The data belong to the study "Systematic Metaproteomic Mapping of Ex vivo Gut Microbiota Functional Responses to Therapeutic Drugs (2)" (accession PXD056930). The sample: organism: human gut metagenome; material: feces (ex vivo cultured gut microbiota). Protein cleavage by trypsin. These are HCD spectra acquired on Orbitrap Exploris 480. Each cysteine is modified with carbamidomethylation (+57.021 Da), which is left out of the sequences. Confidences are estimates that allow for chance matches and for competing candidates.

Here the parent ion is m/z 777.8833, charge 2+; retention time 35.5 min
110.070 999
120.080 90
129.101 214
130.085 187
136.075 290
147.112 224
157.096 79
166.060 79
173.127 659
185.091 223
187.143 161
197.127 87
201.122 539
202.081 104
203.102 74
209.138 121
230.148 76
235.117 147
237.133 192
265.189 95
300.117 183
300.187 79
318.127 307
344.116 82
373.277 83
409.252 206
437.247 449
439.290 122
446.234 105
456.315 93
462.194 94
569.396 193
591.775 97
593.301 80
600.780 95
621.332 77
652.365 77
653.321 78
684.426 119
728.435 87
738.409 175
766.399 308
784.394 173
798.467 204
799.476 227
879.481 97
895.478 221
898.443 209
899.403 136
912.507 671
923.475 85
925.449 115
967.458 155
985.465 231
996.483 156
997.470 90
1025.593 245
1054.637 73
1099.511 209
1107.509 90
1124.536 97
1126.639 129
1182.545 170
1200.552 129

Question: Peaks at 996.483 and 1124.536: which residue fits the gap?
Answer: The spacing of 128.053 matches glutamine (Q), whose residue mass is 128.059.

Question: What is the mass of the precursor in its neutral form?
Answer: (m/z − 1.00728) × 2 = 1553.752 Da.

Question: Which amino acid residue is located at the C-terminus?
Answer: The residue is lysine (K).

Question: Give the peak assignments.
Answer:
y_1 147.112
y_4 446.234
y_5 593.301
y_8 925.449
y_9 996.483
y_10 1124.536
b_2 203.102
b_3 318.127
y_1-H2O 129.101
y_1-NH3 130.085
y_10-NH3 1107.509
b_2-H2O 185.091
b_3-H2O 300.117
F immonium 120.080

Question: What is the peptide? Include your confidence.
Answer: TTDIQAANFFANNK (99%)

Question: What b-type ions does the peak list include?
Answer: b2 and b3.

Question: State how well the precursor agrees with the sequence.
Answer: m/z (calc) = 777.8810; error = +3.0 ppm.